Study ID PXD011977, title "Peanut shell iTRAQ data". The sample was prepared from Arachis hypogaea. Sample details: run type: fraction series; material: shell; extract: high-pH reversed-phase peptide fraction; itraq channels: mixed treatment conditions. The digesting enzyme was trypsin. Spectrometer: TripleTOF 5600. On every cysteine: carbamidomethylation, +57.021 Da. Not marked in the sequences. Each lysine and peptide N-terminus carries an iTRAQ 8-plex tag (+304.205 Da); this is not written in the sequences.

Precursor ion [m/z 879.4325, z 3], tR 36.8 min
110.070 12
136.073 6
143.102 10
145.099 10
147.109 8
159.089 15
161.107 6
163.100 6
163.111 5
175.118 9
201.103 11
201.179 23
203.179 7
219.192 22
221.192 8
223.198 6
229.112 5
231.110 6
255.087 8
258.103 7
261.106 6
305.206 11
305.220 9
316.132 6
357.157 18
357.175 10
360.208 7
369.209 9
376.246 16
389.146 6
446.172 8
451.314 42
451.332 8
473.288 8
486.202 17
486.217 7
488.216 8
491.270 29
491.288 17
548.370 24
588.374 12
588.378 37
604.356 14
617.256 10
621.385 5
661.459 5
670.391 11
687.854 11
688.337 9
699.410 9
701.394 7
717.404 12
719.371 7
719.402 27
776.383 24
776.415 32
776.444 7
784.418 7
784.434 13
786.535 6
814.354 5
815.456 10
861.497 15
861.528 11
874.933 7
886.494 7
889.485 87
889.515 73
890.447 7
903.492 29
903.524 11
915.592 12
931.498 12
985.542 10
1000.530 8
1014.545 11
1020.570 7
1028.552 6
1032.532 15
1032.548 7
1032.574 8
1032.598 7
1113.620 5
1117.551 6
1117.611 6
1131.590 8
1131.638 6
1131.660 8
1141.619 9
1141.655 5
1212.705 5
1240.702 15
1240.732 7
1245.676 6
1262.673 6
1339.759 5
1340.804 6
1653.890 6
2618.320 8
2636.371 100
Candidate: ADIDGLPMQEMVEWEHK
Certainty: 99%
Formula: C102[13C]14H182N28[15N]2O35S2
Monoisotopic mass: 2635.3236 Da
Precursor error: -18.2 ppm
Intensity explained: 34%
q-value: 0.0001
Source protein: IAA-amino acid hydrolase ILR1-like (DS421_19g640710, A0A6B9V3R0)
Taxon: Arachis hypogaea
Fragment matches:
| m/z | ion |
|---|---|
| 451.314 | y(1) |
| 588.378 | y(2) |
| 717.404 | y(3) |
| 903.492 | y(4) |
| 1032.548 | y(5) |
| 1131.590 | y(6) |
| 1262.673 | y(7) |
| 376.246 | b(1) |
| 491.270 | b(2) |
| 604.356 | b(3) |
| 719.402 | b(4) |
| 776.415 | b(5) |
| 889.485 | b(6) |
| 699.410 | y(3)-H2O |
| 1014.545 | y(5)-H2O |
| 1113.620 | y(6)-H2O |
| 861.497 | a(6) |
| 357.157 | internal-PMQ |
| 389.146 | internal-MQE |
| 488.216 | internal-QEMV |
| 110.070 | immonium H |
| 159.089 | immonium W |
Probable second peptide in the scan: LNDHFPLVVWQTGSGTQSNMNANEVIANR (4+, m/z 879.93): y(1) 175.118, b(4) 784.418, b(7) 1141.619, b(9) 1339.759, b(11) 1653.890